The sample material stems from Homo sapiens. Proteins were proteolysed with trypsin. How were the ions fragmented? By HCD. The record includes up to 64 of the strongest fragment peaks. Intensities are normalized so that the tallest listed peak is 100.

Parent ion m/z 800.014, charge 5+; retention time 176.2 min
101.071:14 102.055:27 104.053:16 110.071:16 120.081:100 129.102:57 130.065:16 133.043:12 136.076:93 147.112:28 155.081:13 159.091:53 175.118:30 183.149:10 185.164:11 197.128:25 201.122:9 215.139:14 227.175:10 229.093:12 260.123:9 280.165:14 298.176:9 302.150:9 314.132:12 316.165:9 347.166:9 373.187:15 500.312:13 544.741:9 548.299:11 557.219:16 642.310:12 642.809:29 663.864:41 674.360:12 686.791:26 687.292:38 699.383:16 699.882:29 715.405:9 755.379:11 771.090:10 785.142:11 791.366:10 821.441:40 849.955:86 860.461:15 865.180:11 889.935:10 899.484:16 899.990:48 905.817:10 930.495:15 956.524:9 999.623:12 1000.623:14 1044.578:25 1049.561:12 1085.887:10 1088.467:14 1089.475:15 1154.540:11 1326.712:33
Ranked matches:
1) EALDHMVEYVAQNTPVTWLVGPFAPGITEKAPEEKK as its M+1 isotope: weak, 60%
Neutral mass: 3995.034 Da (M+1 peak)
Labelled peaks:
101.071 14 immonium Q
102.055 27 a1
104.053 16 immonium M
110.071 16 immonium H
120.081 100 immonium F
129.102 57 y1-H2O
130.065 16 ?
133.043 12 ?
136.076 93 immonium Y
147.112 28 y1
155.081 13 int GP
159.091 53 immonium W
175.118 30 ?
183.149 10 ?
185.164 11 ?
197.128 25 int PV
201.122 9 int VT
215.139 14 int IT
227.175 10 ?
229.093 12 ?
260.123 9 ?
280.165 14 int TPV-H2O
298.176 9 int TPV
302.150 9 int GPF
314.132 12 ?
316.165 9 int PFA
347.166 9 ?
373.187 15 int GPFA
500.312 13 ?
544.741 9 b9++
548.299 11 ?
557.219 16 ?
642.310 12 ?
642.809 29 ?
663.864 41 y12++
674.360 12 ?
686.791 26 ?
687.292 38 ?
699.383 16 y13++
699.882 29 y13++ 13C
715.405 9 ?
755.379 11 ?
771.090 10 ?
785.142 11 ?
791.366 10 ?
821.441 40 y15++
849.955 86 y16++
860.461 15 ?
865.180 11 ?
889.935 10 ?
899.484 16 y17++
899.990 48 y17++ 13C
905.817 10 ?
930.495 15 ?
956.524 9 ?
999.623 12 ?
1000.623 14 ?
1044.578 25 ?
1049.561 12 ?
1085.887 10 ?
1088.467 14 b9
1089.475 15 b9 13C
1154.540 11 ?
1326.712 33 y12